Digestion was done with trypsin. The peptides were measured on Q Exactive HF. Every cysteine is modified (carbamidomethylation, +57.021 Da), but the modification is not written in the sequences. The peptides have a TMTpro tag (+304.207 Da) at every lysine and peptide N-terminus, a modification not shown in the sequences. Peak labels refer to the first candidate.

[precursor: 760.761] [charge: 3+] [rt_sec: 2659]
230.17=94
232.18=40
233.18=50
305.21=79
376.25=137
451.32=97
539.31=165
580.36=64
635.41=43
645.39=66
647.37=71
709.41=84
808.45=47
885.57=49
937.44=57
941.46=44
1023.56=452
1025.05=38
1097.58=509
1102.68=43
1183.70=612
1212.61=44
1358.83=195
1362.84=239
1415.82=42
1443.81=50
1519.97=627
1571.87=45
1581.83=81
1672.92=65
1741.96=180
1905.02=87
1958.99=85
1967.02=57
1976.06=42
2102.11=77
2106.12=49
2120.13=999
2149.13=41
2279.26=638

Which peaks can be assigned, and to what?
451.32,y1 +K
580.36,y2 +E
709.41,y3 +E
1097.58,y6 +PYQ
1212.61,y7 +D
1741.96,y9 +PK
1905.02,y10 +Y
376.25,b1 +A
539.31,b2 +Y
1183.70,b5 +PKD
1443.81,b7 +PY
1571.87,b8 +Q
1415.82,a7
645.39,internal-PKD
808.45,internal-YPKD
305.21,cleaved tag

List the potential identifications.
AYPKDPYQEEK
Match probability: 99%

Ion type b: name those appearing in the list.
b1, b2, b5, b7 and b8.

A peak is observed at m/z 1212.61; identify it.
At m/z 1212.61: y7, corresponding to the last 7 residues (DPYQEEK), charge 1+.

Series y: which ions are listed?
y1, y2, y3, y6, y7, y9 and y10.